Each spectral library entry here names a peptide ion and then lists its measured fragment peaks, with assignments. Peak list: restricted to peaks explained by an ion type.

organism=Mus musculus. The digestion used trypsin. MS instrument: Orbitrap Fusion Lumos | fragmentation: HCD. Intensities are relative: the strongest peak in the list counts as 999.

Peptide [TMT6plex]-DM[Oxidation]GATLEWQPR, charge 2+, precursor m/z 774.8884
"159.091","147" (imm. W)
"175.118","40" (y1)
"230.170","114" (tag ion)
"255.145","91" (y2-NH3)
"272.171","72" (y2)
"317.202","145" (a1)
"345.197","108" (b1)
"556.292","35" (b4-CH4SO)
"586.309","126" (y4)
"657.340","50" (b5-CH4SO)
"721.338","29" (b5)
"742.888","999" (p-CH4SO^2+)
"770.424","49" (b6-CH4SO)
"828.436","58" (y6)
"899.466","224" (b7-CH4SO)
"929.484","40" (y7)
"963.465","77" (b7)
"1000.520","41" (y8)
"1057.544","149" (y9)
"1085.546","48" (b8-CH4SO)
"1140.579","205" (y10-CH4SO)
"1213.605","61" (b9-CH4SO)
Estimated probability: 99%

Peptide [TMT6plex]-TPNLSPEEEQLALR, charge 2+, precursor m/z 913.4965
"175.119","119" (y1)
"212.103","93" (internal PN)
"227.103","37" (internal PE)
"230.170","397" (tag ion)
"271.177","29" (y2-NH3)
"288.203","23" (y2)
"303.223","293" (a1)
"325.187","44" (internal PNL)
"331.218","407" (b1)
"356.145","65" (internal PEE)
"359.240","28" (y3)
"412.219","31" (internal PNLS)
"472.324","35" (y4)
"485.188","61" (internal PEEE)
"514.319","30" (a3)
"542.314","104" (b3)
"600.383","127" (y5)
"613.246","74" (internal PEEEQ)
"627.403","106" (a4)
"655.398","130" (b4)
"714.435","44" (a5)
"724.420","45" (b5-H2O)
"726.331","34" (internal PEEEQL)
"729.426","135" (y6)
"742.430","280" (b5)
"858.468","143" (y7)
"904.491","87" (p-H2O^2+)
"968.525","61" (b7)
"987.510","34" (y8)
"1067.537","28" (y9-NH3)
"1084.563","492" (y9)
"1097.567","65" (b8)
"1153.585","25" (y10-H2O)
"1171.595","332" (y10)
"1226.610","79" (b9)
"1284.679","131" (y11)
"1354.668","60" (b10)
"1381.695","49" (y12-NH3)
"1398.722","96" (y12)
"1467.751","29" (b11)
"1477.764","38" (y13-H2O)
"1478.750","61" (y13-NH3)
"1495.774","999" (y13)
"1538.788","30" (b12)
Estimated probability: 99%

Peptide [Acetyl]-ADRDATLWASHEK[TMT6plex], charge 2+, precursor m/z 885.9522
"159.091","92" (imm. W)
"230.169","927" (tag ion)
"376.275","957" (y1)
"385.183","172" (b3)
"483.183","367" (b4-NH3)
"487.308","86" (y2-H2O)
"493.766","122" (y6^2+)
"500.209","552" (b4)
"505.318","637" (y2)
"554.220","269" (b5-NH3)
"642.376","458" (y3)
"655.268","173" (b6-NH3)
"672.293","157" (b6)
"711.398","81" (y4-H2O)
"729.409","690" (y4)
"757.382","148" (a7)
"763.399","113" (y11-NH3^2+)
"771.914","999" (y11^2+)
"785.378","272" (b7)
"800.445","783" (y5)
"829.426","120" (y12^2+)
"876.946","630" (p-H2O^2+)
"943.462","167" (a8)
"971.457","265" (b8)
"986.524","817" (y6)
"1014.500","314" (a9)
"1042.496","235" (b9)
"1099.609","330" (y7)
"1101.534","198" (a10)
"1111.517","115" (b10-H2O)
"1129.527","247" (b10)
"1200.655","217" (y8)
"1238.593","245" (a11)
"1266.585","360" (b11)
"1271.693","310" (y9)
"1367.636","478" (a12)
"1368.707","81" (y10-H2O)
"1386.714","212" (y10)
"1395.628","489" (b12)
Estimated probability: 99%

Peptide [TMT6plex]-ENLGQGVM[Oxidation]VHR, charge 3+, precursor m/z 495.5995
"158.092","20" (y1-NH3)
"175.119","211" (y1)
"186.087","46" (internal GQ)
"230.170","52" (tag ion)
"237.134","16" (internal VH)
"247.645","28" (y4-CH4SO^2+)
"279.645","22" (y4^2+)
"295.151","57" (y2-NH3)
"312.178","110" (y2)
"331.218","32" (a1)
"359.213","168" (b1)
"394.220","17" (y3-NH3)
"411.247","144" (y3)
"445.261","87" (a2)
"455.246","15" (b2-H2O)
"473.256","999" (b2)
"558.282","157" (y4)
"558.345","194" (a3)
"586.340","274" (b3)
"593.352","83" (y5-CH4SO)
"626.335","19" (b4-NH3)
"643.361","409" (b4)
"650.373","380" (y6-CH4SO)
"657.350","29" (y5)
"714.372","129" (y6)
"743.425","55" (a5)
"771.420","121" (b5)
"778.432","91" (y7-CH4SO)
"811.414","57" (b6-NH3)
"828.441","244" (b6)
"835.453","75" (y8-CH4SO)
"842.428","24" (y7)
"882.424","20" (y8-NH3)
"899.451","15" (y8)
"899.515","22" (a7)
"910.484","17" (b7-NH3)
"927.509","31" (b7)
Estimated probability: 99%

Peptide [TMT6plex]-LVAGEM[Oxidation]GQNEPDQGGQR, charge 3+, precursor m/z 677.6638
"158.092","32" (y1-NH3)
"175.119","82" (y1)
"186.087","39" (internal GQ)
"187.071","29" (internal GE)
"213.087","49" (internal PD)
"226.082","68" (internal NE-H2O)
"230.170","70" (tag ion)
"243.109","32" (internal QN)
"244.093","44" (internal NE)
"277.085","35" (internal EM[Oxidation])
"315.259","57" (a1)
"316.096","37" (internal GEM[Oxidation]-H2O)
"334.107","56" (internal GEM[Oxidation])
"341.146","54" (internal NEP)
"343.254","172" (b1)
"360.199","27" (y3)
"379.183","38" (y7^2+)
"400.194","30" (y4-NH3)
"414.328","41" (a2)
"417.221","156" (y4)
"442.323","330" (b2)
"485.366","33" (a3)
"513.360","360" (b3)
"528.253","127" (y5-NH3)
"545.279","497" (y5)
"570.382","342" (b4)
"643.280","34" (y6-NH3)
"660.306","138" (y6)
"671.429","199" (a5)
"699.424","783" (b5)
"740.333","87" (y7-NH3)
"757.359","999" (y7)
"782.462","123" (b6-CH4SO)
"839.482","87" (b7-CH4SO)
"846.460","143" (b6)
"868.390","95" (y8-H2O)
"886.401","119" (y8)
"903.482","95" (b7)
"967.541","56" (b8-CH4SO)
"983.419","83" (y9-NH3)
"1000.445","279" (y9)
"1031.540","40" (b8)
"1081.584","37" (b9-CH4SO)
"1111.476","34" (y10-NH3)
"1168.500","47" (y11-NH3)
"1185.525","58" (y11)
"1210.628","27" (b10-CH4SO)
Estimated probability: 99%

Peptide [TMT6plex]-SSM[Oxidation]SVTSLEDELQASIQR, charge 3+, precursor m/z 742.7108
"173.128","245" (internal VT-CO)
"175.119","380" (y1)
"201.123","205" (internal VT)
"215.139","183" (internal LE-CO)
"230.170","135" (tag ion)
"242.150","137" (internal LQ)
"243.134","165" (internal LE)
"245.077","230" (internal ED)
"286.151","245" (y2-NH3)
"303.178","257" (y2)
"358.161","152" (internal LED)
"404.234","148" (b2)
"416.262","230" (y3)
"487.272","125" (b3-CH4SO)
"503.294","643" (y4)
"551.270","468" (b3)
"574.302","256" (b4-CH4SO)
"574.331","849" (y5)
"610.307","125" (a4)
"620.291","391" (b4-H2O)
"638.302","999" (b4)
"673.372","223" (b5-CH4SO)
"685.364","216" (y6-NH3)
"702.389","936" (y6)
"709.375","232" (a5)
"737.370","717" (b5)
"774.419","224" (b6-CH4SO)
"815.473","595" (y7)
"820.407","154" (b6-H2O)
"838.418","496" (b6)
"861.451","176" (b7-CH4SO)
"907.439","542" (b7-H2O)
"925.449","453" (b7)
"944.515","405" (y8)
"1038.533","130" (b8)
"1059.542","672" (y9)
"1060.545","681" (y9 M+1)
"1188.584","532" (y10)
"1189.587","592" (y10 M+1)
"1411.644","121" (b11)
"1412.646","139" (b11 M+1)
Estimated probability: 99%